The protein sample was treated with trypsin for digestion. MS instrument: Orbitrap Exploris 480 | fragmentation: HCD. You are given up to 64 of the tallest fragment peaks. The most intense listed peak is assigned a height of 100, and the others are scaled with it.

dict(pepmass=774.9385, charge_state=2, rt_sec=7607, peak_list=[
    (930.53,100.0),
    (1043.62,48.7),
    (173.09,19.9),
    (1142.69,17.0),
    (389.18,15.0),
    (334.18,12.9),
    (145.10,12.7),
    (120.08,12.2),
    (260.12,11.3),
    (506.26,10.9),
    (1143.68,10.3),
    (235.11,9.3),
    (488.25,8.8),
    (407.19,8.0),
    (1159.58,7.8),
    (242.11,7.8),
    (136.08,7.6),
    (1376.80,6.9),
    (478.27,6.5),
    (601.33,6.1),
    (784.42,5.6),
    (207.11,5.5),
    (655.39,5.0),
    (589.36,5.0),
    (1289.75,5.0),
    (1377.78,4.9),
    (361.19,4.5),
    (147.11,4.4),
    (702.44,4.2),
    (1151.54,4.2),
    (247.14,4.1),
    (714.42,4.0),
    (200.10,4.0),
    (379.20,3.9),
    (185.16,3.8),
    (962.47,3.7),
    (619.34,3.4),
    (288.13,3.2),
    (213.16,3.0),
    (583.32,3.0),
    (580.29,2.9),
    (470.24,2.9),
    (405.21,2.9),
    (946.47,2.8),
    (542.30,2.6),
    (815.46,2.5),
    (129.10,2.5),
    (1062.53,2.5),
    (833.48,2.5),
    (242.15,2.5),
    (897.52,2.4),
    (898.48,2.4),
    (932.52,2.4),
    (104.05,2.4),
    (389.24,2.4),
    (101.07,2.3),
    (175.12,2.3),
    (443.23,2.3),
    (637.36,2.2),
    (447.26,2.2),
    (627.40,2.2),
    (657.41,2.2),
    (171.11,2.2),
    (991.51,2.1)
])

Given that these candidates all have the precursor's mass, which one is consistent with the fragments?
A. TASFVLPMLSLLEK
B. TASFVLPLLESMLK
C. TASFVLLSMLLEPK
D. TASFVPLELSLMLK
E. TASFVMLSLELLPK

A, peptide TASFVLPMLSLLEK. How many b and y ions does each candidate match? 15 for A, 13 for B, 11 for C, 10 for D and 9 for E.

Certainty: high
Assigned peaks:
104.05: immonium M
120.08: immonium F
129.10: y1-H2O+
145.10: a2+
147.11: y1+
173.09: b2+
185.16: VL-CO internal
207.11: SF-CO internal
213.16: VL internal
235.11: SF internal
242.11: b3-H2O+
247.14: FV internal
260.12: b3+
334.18: SFV internal
379.20: a4+
389.18: b4-H2O+
389.24: y3+
405.21: ASFV internal
407.19: b4+
447.26: SFVL internal
478.27: a5+
488.25: b5-H2O+
506.26: b5+
542.30: PMLSL internal
589.36: y5+
601.33: b6-H2O+
619.34: b6+
655.39: PMLSLL internal
702.44: y6+
815.46: y7-H2O+
833.48: y7+
930.53: y8+
1043.62: y9+
1142.69: y10+
1289.75: y11+
1376.80: y12+